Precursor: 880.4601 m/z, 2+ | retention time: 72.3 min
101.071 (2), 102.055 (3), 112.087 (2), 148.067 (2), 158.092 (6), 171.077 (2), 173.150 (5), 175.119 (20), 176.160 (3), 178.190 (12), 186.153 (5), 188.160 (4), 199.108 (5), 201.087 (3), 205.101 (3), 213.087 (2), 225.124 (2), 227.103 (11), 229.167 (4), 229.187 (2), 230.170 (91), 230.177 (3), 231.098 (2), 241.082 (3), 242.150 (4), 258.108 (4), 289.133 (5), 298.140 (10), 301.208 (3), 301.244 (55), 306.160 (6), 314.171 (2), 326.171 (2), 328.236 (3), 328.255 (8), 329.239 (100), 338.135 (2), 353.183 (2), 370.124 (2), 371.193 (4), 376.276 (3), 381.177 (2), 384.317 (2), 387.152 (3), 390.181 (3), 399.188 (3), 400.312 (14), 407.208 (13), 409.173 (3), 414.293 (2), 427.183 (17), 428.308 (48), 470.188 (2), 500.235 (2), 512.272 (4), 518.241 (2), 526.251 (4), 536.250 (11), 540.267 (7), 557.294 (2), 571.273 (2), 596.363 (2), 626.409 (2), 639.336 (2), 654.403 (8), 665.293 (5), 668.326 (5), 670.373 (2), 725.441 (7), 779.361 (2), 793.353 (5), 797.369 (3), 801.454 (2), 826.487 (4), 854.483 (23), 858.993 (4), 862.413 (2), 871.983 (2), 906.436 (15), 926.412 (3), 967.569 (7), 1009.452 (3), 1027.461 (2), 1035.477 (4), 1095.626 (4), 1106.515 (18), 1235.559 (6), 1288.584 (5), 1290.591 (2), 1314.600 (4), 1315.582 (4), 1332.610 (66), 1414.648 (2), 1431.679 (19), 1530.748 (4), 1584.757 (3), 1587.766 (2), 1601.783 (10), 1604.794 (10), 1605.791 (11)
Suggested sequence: [+229.1629]-VVPEAELQEETMR, probability 99%
Modified residues: a TMT 6/10/11-plex tag on the N-terminus; Formula: C72[13C]4H127N18[15N]O26S; Theoretical neutral mass: 1758.9025 Da; Bond coverage: 12 of 12; Protein match: Enoyl-CoA hydratase domain-containing protein 3, mitochondrial (ECHDC3, Q96DC8); Location: 223-235; Neutral mass: 1758.906 Da
Peak labels:
101.071  Q immonium
102.055  E immonium
112.087  R-NH3 immonium
158.092  y1-NH3
175.119  y1
199.108  int PE-CO
201.087  int EA
213.087  int ET-H2O
227.103  int PE
230.170  tag ion
231.098  int ET
242.150  int LQ
258.108  int QE
289.133  y2-NH3
298.140  int PEA
301.244  a1
306.160  y2
314.171  int AEL
326.171  int VPE
329.239  b1
353.183  int ELQ-H2O
371.193  int ELQ
387.152  int QEE
390.181  y3-NH3
400.312  a2
407.208  y3
427.183  int PEAE
428.308  b2
500.235  int ELQE
518.241  y8^2
536.250  y4
540.267  int PEAEL
626.409  a4
654.403  b4
665.293  y5
668.326  int PEAELQ
725.441  b5
793.353  y6
826.487  a6
854.483  b6
906.436  y7
967.569  b7
1035.477  y8
1095.626  b8
1106.515  y9
1235.559  y10
1314.600  y11-H2O
1315.582  y11-NH3
1332.610  y11
1414.648  y12-NH3
1431.679  y12

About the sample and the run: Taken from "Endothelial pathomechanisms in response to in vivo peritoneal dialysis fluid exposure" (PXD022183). Taxonomy: Homo sapiens. Digestion enzyme: trypsin. The instrument was Q Exactive, and the fragmentation method was HCD.